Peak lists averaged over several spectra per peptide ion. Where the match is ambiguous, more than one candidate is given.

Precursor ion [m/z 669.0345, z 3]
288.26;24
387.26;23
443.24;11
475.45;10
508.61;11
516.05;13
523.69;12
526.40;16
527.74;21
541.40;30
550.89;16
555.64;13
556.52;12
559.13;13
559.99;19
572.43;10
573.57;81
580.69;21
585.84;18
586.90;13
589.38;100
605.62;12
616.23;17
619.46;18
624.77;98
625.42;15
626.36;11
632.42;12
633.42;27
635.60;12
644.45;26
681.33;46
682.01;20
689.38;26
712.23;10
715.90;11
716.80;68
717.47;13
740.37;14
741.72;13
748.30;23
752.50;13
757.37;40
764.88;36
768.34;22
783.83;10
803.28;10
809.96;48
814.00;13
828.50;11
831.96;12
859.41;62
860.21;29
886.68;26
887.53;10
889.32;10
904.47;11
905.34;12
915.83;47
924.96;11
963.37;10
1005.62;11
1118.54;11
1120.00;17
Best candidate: [+229.1629]-YQC[+57.0215]SPAQLALAWVLR
Certainty: 99%
Runners-up: none close
Calculated monoisotopic mass: 2004.0818 Da
Share of listed intensity explained: 44%
Bonds covered: 8 of 14
Order taken from the database: Y1-S4, P5-L8
Peak assignments:
288.26;24 = y2
387.26;23 = y3
443.24;11 = none
475.45;10 = none
508.61;11 = none
516.05;13 = none
523.69;12 = none
526.40;16 = none
527.74;21 = none
541.40;30 = none
550.89;16 = none
555.64;13 = none
556.52;12 = none
559.13;13 = none
559.99;19 = none
572.43;10 = none
573.57;81 = none
580.69;21 = none
585.84;18 = none
586.90;13 = none
589.38;100 = b8^2
605.62;12 = none
616.23;17 = none
619.46;18 = y11^2
624.77;98 = b9^2
625.42;15 = none
626.36;11 = none
632.42;12 = none
633.42;27 = none
635.60;12 = none
644.45;26 = y5
681.33;46 = b3 or b10^2
682.01;20 = none
689.38;26 = none
712.23;10 = none
715.90;11 = none
716.80;68 = b11^2
717.47;13 = none
740.37;14 = a4 or y6-17
741.72;13 = none
748.30;23 = none
752.50;13 = none
757.37;40 = y6
764.88;36 = none
768.34;22 = b4
783.83;10 = none
803.28;10 = none
809.96;48 = b12^2
814.00;13 = none
828.50;11 = y7
831.96;12 = none
859.41;62 = b13^2
860.21;29 = none
886.68;26 = none
887.53;10 = none
889.32;10 = none
904.47;11 = none
905.34;12 = none
915.83;47 = b14^2
924.96;11 = none
963.37;10 = none
1005.62;11 = none
1118.54;11 = none
1120.00;17 = none

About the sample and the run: The sample was prepared from Zea mays. Fragmentation = CID. Fragments were measured at unit resolution, so match them within 0.5 m/z.